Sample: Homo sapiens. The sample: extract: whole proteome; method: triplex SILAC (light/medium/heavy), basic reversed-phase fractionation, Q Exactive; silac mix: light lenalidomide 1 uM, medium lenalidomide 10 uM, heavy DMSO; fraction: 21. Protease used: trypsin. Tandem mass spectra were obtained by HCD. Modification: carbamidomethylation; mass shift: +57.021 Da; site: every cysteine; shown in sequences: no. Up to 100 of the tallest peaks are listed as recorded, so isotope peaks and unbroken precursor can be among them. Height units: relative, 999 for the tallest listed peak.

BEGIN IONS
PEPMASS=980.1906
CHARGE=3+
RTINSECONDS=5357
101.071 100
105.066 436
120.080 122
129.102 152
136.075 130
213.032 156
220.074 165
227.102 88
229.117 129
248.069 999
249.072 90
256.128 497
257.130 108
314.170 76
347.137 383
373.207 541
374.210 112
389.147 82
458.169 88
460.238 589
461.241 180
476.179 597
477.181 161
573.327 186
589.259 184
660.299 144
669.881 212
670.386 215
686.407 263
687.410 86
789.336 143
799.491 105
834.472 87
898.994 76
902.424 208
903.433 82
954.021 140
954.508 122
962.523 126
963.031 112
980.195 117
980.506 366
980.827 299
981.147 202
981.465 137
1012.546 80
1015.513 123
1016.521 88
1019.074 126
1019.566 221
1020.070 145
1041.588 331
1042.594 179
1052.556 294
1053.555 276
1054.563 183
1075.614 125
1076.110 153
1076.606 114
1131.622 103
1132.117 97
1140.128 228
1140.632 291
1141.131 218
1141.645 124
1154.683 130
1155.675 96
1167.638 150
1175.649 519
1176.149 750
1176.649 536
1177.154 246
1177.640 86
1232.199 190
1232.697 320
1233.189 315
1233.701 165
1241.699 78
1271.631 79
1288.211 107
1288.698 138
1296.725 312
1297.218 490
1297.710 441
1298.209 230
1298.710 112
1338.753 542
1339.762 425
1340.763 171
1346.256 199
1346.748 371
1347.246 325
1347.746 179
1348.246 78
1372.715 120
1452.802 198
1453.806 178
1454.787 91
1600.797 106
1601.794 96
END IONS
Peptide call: SCVEIAELLQQSKNPSINQILLSPEK
Probability correct: 99%
Alternative assignments: none in contention
Precursor mass error: +0.6 ppm | Explained intensity: 77% | Backbone bonds with an ion: 19 of 25 | Taxon: Homo sapiens | Measured neutral mass: 2937.550 Da | Order not shown by the fragments: S1-C2, S12-K13, N18-Q19, P24-K26
Interpreted peaks: 373.207 y3 | 460.238 y4 | 573.327 y5 | 686.407 y6 | 799.491 y7 | 1041.588 y9 | 1154.683 y10 | 1241.699 y11 | 1338.753 y12 | 669.881 y12++ | 1452.802 y13 | 834.472 y15++ | 962.523 y17++ | 1019.074 y18++ | 1075.614 y19++ | 1140.128 y20++ | 1175.649 y21++ | 1232.199 y22++ | 1296.725 y23++ | 1346.256 y24++ | 248.069 b2 | 347.137 b3 | 476.179 b4 | 589.259 b5 | 660.299 b6 | 789.336 b7 | 902.424 b8 | 1015.513 b9 | 1271.631 b11 | 1600.797 b14 | 129.102 y1-H2O | 954.021 y17-NH3++ | 1131.622 y20-NH3++ | 1288.211 y23-NH3++ | 458.169 b4-H2O | 220.074 a2 | 227.102 PE internal | 229.117 VE internal | 314.170 EIA internal | 389.147 CVE internal | 101.071 Imm-Q | 249.072 b2 isotope | 374.210 y3 isotope | 461.241 y4 isotope | 477.181 b4 isotope | 670.386 y12++ isotope | 687.410 y6 isotope | 903.433 b8 isotope | 963.031 y17++ isotope | 1016.521 b9 isotope | 1042.594 y9 isotope | 1076.110 y19++ isotope | 1076.606 y19++ 2nd isotope | 1132.117 y20-NH3++ isotope | 1140.632 y20++ isotope | 1141.131 y20++ 2nd isotope | 1176.149 y21++ isotope | 1176.649 y21++ 2nd isotope | 1177.154 y21++ 3rd isotope | 1232.697 y22++ isotope | 1233.189 y22++ 2nd isotope | 1233.701 y22++ 3rd isotope | 1297.218 y23++ isotope | 1297.710 y23++ 2nd isotope | 1298.209 y23++ 3rd isotope | 1339.762 y12 isotope | 1340.763 y12 2nd isotope | 1346.748 y24++ isotope | 1347.246 y24++ 2nd isotope | 1347.746 y24++ 3rd isotope | 1453.806 y13 isotope | 1601.794 b14 isotope